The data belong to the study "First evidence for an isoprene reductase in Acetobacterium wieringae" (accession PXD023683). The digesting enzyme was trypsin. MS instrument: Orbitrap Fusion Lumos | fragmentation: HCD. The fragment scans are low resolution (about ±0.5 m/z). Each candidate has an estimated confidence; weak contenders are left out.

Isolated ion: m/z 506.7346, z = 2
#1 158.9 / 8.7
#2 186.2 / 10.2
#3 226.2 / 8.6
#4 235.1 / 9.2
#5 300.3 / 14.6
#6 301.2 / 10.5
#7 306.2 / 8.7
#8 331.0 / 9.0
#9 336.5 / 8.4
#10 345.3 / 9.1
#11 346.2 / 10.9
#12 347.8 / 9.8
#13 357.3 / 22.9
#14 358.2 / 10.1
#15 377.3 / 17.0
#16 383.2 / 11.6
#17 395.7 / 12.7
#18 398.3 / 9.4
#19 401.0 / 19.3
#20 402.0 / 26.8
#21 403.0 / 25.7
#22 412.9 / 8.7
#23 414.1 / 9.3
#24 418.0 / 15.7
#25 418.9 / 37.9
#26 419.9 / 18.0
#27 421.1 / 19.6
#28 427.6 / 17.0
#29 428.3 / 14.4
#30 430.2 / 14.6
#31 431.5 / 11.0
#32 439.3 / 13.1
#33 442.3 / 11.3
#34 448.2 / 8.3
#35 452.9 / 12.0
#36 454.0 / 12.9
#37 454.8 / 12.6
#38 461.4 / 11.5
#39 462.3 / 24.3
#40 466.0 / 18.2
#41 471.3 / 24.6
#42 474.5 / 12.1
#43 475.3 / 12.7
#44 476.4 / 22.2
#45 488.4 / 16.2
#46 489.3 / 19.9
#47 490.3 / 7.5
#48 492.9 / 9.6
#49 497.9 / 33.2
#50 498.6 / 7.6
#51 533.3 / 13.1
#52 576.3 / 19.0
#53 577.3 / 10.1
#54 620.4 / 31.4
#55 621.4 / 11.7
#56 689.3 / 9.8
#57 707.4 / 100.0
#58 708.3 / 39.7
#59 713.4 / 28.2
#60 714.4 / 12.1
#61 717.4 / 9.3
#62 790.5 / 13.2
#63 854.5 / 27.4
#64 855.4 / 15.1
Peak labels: 306.2 b3; 377.3 y3; 418.9 y8-H2O²⁺; 462.3 b5-H2O; 471.3 y9²⁺; 476.4 y4; 497.9 precursor-H2O²⁺; 498.6 precursor-NH3²⁺; 533.3 y5; 620.4 y6; 621.4 y6 13C; 707.4 y7; 708.3 y7 13C; 854.5 y8; 855.4 y8 13C
Candidate sequences: {"ASM[Oxidation]SSGVTEK": 0.99}
Modifications: oxidation on M3; Precursor error: +0.4 ppm; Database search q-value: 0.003